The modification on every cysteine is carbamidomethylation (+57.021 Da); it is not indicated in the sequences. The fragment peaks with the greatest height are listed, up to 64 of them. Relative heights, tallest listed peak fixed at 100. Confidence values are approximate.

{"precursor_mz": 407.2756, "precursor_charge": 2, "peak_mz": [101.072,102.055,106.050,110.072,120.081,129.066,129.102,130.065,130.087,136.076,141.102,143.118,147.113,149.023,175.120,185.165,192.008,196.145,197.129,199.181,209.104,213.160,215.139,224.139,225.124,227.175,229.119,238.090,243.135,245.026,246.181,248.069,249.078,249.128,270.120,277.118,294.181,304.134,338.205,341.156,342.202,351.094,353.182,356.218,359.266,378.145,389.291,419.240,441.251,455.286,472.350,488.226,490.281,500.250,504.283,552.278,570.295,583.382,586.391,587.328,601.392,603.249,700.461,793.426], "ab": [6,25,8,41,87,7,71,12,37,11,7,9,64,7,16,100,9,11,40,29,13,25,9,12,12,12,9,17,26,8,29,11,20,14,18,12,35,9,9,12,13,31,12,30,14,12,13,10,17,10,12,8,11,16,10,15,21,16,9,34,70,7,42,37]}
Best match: LVELLVK
Est. probability: 0.99
Mods: none
Calculated mass: 812.5371 Da
Precursor error: -0.6 ppm
Explained intensity: 41%
Bonds covered: 6 of 6
Source protein: Uncharacterized protein (Tb09.160.4760, Q38ES9)
Location: 246-252
Protein's organism: Trypanosoma brucei
Fragment ions:
a2	185.17
y1-H2O	129.10
y5	601.39
y1	147.11
y6	700.46
y1-NH3	130.09
ELL internal	356.22
y2	246.18
b2	213.16
imm(E)	102.06
y5-H2O	583.38
y3	359.27
b3	342.20
y4	472.35
b4	455.29
ELL-H2O internal	338.21

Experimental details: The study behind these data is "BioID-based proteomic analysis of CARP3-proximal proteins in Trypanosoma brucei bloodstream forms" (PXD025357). Sample origin: Trypanosoma brucei. Sample details: material: cells; time: bloodstream form. Digestion protease: trypsin. Acquisition instrument: Q Exactive. Processing: isotope clusters collapsed and converted to charge 1; other peaks left as measured.